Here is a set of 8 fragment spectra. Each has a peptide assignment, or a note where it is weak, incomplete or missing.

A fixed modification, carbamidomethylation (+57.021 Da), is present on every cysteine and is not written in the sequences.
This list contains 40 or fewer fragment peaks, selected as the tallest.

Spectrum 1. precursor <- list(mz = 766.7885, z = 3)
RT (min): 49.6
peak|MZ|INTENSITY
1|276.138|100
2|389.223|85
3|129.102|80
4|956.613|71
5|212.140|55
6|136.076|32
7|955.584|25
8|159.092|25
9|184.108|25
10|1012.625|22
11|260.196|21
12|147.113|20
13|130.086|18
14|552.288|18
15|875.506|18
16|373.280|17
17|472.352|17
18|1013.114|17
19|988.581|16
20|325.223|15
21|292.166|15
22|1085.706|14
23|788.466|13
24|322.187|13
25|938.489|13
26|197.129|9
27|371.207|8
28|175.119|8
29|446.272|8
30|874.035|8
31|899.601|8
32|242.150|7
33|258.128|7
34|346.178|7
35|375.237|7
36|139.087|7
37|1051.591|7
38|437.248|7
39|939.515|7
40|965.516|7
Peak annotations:
y1-18	129.102
y1-17	130.086
Imm-Y	136.076
y1	147.113
b2-64	212.140
b2-18	258.128
y2	260.196
b2	276.138
internal YK	292.166
b3-64	325.223
b3-18	371.207
y3	373.280
b3	389.223
y4	472.352
b4	552.288
y16^2	874.035
y8	899.601
b8	938.489
y17^2	955.584
y9	956.613
b9	1051.591
Match: M[Oxidation]KLYSLSVLYKGEAKVVLLK [confident]

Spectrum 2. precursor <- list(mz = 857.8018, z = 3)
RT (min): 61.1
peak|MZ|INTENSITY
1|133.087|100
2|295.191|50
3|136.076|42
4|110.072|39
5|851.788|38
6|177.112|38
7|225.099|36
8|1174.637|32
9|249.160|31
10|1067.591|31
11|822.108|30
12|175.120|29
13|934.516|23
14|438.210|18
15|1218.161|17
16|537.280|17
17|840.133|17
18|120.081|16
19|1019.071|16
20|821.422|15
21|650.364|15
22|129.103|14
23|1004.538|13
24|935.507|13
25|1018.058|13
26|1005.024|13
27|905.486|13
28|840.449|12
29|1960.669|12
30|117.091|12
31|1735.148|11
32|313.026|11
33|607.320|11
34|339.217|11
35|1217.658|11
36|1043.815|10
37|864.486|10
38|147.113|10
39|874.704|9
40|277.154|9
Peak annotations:
Imm-H	110.072
Imm-F	120.081
y1	175.120
b2	225.099
b4	438.210
b5	537.280
y5	607.320
b6	650.364
y7	821.422
precursor-18^3	851.788
b8	864.486
y18^2	1018.058
y19^2	1067.591
y22^2	1217.658
y22^2+i	1218.161
Match: HSNVVILTTSNITEKIDVAFVDR [probable]

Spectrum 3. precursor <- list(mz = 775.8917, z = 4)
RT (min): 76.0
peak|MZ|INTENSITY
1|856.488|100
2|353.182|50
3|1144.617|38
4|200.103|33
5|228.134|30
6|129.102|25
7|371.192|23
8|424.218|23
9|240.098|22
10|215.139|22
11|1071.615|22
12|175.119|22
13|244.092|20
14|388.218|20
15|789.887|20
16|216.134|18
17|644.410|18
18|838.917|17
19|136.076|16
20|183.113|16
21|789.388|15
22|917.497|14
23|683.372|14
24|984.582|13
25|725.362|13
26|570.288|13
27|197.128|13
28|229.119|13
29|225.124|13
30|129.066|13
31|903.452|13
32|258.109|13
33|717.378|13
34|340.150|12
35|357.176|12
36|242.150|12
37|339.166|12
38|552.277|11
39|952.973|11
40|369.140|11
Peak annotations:
y1	175.119
internal QA	200.103
a2	215.139
internal SK	216.134
b2-18	225.124
internal QV	228.134
internal VQ[Deamidated]	229.119
internal QE-18	240.098
internal LQ	242.150
internal QE	258.109
b3-18	353.182
internal QVQ[Deamidated]	357.176
b3	371.192
b4-18	424.218
b5-18	552.277
b5	570.288
y6	644.410
b6	683.372
y14^2	789.388
y14^2+i	789.887
y15^2	838.917
y8	856.488
y17^2	952.973
y9	984.582
y10	1071.615
Match: ELQAQLQEQQVQ[Deamidated]VEMDMSKPDLTAALR [possible]; ELQAQLQEQQVQVEMDMSKPDLTAALR picked at isotope +1 [possible]

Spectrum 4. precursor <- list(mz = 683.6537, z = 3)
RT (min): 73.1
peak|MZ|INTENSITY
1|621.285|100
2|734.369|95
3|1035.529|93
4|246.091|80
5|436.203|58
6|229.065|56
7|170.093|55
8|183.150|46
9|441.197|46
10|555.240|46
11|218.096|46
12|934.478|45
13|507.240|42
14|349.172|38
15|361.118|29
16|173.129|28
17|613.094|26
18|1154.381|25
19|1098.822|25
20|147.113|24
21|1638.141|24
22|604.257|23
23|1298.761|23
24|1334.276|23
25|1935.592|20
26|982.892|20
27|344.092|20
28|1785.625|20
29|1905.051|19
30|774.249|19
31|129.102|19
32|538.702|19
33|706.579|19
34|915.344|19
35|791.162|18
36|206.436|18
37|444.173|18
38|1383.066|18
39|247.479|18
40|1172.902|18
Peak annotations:
y1-18	129.102
y1	147.113
a2	218.096
b2-17	229.065
b2	246.091
b3-17	344.092
y3	349.172
b3	361.118
y4	436.203
internal DPLN[Deamidated]	441.197
internal N[Deamidated]DNV	444.173
y5	507.240
internal PLN[Deamidated]DN	555.240
y6-17	604.257
y6	621.285
y7	734.369
b8	915.344
y9	934.478
y10	1035.529
Match: NMDPLN[Deamidated]DNVTSLLNASSDK [possible]; NMDPLNDN[Deamidated]VTSLLNASSDK [possible]

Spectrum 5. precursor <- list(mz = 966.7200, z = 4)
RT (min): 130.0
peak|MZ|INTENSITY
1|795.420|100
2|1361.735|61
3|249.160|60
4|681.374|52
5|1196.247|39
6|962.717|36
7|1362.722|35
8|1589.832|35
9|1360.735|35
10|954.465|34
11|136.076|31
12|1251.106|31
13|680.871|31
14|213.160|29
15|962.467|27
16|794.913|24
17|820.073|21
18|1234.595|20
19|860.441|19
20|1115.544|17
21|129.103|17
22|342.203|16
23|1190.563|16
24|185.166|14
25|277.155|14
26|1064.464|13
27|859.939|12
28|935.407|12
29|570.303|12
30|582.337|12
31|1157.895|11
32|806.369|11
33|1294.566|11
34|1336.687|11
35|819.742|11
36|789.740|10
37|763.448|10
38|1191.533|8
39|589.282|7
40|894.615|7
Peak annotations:
y1-18	129.103
Imm-Y	136.076
a2	249.160
b2	277.155
y6	806.369
b20^3	819.742
b20^3+i	820.073
y7	935.407
y8	1064.464
b9-18	1115.544
y28^3	1157.895
y29^3	1196.247
b10	1234.595
y20^2	1251.106
Match: YIDQEELNKTKPIWTRNPDDITQEEYGEFYK picked at isotope +1 [probable]

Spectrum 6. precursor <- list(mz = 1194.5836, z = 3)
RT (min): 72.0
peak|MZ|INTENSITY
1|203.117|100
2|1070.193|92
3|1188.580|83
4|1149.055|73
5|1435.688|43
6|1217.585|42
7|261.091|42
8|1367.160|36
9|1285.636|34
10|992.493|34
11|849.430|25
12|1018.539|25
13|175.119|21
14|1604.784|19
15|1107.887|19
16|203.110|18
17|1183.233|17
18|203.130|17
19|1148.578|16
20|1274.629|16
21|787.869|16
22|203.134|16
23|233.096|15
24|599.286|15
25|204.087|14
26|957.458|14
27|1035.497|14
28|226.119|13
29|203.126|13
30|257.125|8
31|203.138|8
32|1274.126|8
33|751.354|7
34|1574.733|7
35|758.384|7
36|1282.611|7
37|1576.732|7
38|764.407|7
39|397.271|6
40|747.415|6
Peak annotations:
y1	175.119
internal PGA	226.119
a2	233.096
b2	261.091
b6	599.286
y13^2	758.384
b8	849.430
y18^2	992.493
y9	1018.539
b10	1035.497
y30^3	1070.193
y31^3	1107.887
b11	1148.578
y21^2	1149.055
precursor-18^3	1188.580
y22^2	1217.585
y23^2	1274.126
y23^2+i	1274.629
b24^2	1282.611
b12	1285.636
y25^2	1367.160
y26^2	1435.688
y30^2	1604.784
Match: EMLPGALHGELHPSEGPWGAPREDMTPLNLSSR [probable]

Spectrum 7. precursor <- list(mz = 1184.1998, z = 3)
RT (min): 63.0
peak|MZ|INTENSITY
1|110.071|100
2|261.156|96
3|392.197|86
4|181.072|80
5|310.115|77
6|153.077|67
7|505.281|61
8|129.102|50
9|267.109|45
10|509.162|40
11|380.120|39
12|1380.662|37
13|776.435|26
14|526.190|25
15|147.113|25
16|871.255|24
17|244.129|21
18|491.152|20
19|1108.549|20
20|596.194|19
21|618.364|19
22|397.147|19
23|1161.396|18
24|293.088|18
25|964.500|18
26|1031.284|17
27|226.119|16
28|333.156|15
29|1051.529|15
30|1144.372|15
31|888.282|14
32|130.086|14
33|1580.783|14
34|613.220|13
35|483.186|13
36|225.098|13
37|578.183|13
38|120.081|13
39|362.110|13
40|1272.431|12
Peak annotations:
Imm-H	110.071
Imm-F	120.081
y1-18	129.102
y1-17	130.086
y1	147.113
a1	153.077
b1	181.072
internal HS	225.098
y2-17	244.129
y2	261.156
b2	310.115
internal QGF	333.156
y3	392.197
b3	397.147
y4	505.281
b4	526.190
b5	613.220
y5	618.364
y7	776.435
b7	888.282
y9	964.500
y10	1051.529
y11	1108.549
b9	1161.396
b10-17	1272.431
y15	1380.662
y17	1580.783
Match: [Carbamyl]-HESESCDCLQGFQIVHSLGGGTGSGMGTLLMNK [confident]

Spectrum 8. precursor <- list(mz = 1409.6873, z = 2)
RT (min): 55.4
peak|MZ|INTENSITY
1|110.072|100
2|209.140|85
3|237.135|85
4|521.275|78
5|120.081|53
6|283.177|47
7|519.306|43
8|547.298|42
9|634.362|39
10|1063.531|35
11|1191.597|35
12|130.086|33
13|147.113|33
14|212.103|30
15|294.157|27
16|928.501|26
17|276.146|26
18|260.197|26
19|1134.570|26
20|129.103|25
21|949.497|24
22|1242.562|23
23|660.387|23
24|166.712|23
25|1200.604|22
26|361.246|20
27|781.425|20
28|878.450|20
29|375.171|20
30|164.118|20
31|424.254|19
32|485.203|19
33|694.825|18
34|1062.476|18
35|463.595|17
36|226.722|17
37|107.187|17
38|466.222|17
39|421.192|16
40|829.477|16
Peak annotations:
Imm-H	110.072
Imm-F	120.081
y1-18	129.103
y1-17	130.086
y1	147.113
a2	209.140
internal PN	212.103
b2	237.135
y2	260.197
b3-18	276.146
b3	294.157
y3	361.246
internal ICT	375.171
internal FIC	421.192
internal PNTN[Deamidated]G	485.203
a6	519.306
y4	521.275
b6	547.298
y5	634.362
b7	660.387
y6	781.425
b9	878.450
y7	928.501
b10	949.497
b11	1063.531
b12	1134.570
b13	1191.597
y10	1200.604
Match: HVGPGVLSMANAGPNTN[Deamidated]GSQFFICTIK [probable]; HVGPGVLSMANAGPN[Deamidated]TNGSQFFICTIK [unlikely]

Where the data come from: The sample under study is from Homo sapiens. Protein digestion was performed with trypsin. Tandem mass spectra were obtained by HCD.